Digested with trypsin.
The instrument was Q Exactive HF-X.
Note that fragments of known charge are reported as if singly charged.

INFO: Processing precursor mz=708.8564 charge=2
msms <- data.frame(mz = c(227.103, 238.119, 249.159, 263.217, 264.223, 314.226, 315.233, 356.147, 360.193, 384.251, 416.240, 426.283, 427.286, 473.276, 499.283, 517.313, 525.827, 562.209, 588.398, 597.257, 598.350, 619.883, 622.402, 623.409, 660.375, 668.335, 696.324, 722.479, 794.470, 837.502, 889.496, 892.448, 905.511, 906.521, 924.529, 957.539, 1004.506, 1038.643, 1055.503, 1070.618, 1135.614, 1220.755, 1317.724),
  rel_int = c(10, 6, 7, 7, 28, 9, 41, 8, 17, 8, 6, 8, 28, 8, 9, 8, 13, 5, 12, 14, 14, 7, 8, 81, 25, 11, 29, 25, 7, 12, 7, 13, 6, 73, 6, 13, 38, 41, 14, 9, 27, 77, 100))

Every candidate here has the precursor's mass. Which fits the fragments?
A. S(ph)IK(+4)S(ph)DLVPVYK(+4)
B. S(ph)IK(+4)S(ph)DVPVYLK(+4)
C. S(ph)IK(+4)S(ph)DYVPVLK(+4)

Candidate B: S(ph)IK(+4)S(ph)DVPVYLK(+4). Tally of matched b and y ions: 3 for A, 6 for B and 4 for C.

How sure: 99%
Peak assignments: 264.22: y2, 427.29: y3, 623.41: y5, 722.48: y6, 837.50: y7, 1004.51: y8, 906.52: y8-H3PO4, 1038.64: y9-H3PO4, 315.23: b3-H3PO4, 597.26: b5-H3PO4, 696.32: b6-H3PO4, 892.45: b8-H3PO4, 1055.50: b9-H3PO4, 360.19: int(PVY), 473.28: int(PVYL)